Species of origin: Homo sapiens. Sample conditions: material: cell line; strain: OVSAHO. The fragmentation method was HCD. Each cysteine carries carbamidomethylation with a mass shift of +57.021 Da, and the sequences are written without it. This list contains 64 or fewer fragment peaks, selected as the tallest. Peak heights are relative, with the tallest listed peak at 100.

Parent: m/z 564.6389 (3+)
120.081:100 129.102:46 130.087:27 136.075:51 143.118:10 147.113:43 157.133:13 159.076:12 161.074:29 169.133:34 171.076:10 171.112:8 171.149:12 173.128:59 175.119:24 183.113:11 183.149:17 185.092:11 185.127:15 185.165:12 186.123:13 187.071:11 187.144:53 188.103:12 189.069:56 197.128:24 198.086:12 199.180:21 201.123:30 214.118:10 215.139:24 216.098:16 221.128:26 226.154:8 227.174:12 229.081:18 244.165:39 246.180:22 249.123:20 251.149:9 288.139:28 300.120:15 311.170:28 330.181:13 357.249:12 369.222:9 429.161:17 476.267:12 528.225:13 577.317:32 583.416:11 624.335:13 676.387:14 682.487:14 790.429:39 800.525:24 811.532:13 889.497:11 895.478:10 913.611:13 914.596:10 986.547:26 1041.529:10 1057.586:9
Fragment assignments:
- 147.113: y1 +K
- 246.180: y2 +V
- 476.267: y4 +TE
- 577.317: y5 +T
- 676.387: y6 +V
- 790.429: y7 +N
- 889.497: y8 +V
- 986.547: y9 +P
- 1057.586: y10 +A
- 189.069: b2 +GM
- 288.139: b3 +V
- 129.102: y1-H2O
- 130.087: y1-NH3
- 330.181: y6-NH3^2
- 161.074: a2
- 311.170: int(PVN)
- 120.081: imm(F)
Ranked matches:
* GMVVTFAPVNVTTEVK [99%]
PTMs: none
Calculated mass: 1690.8964 Da
Intensity explained: 39%
Bonds covered: 11 of 15
Residues whose order the peaks leave open: G1-M2, V4-F6, T13-E14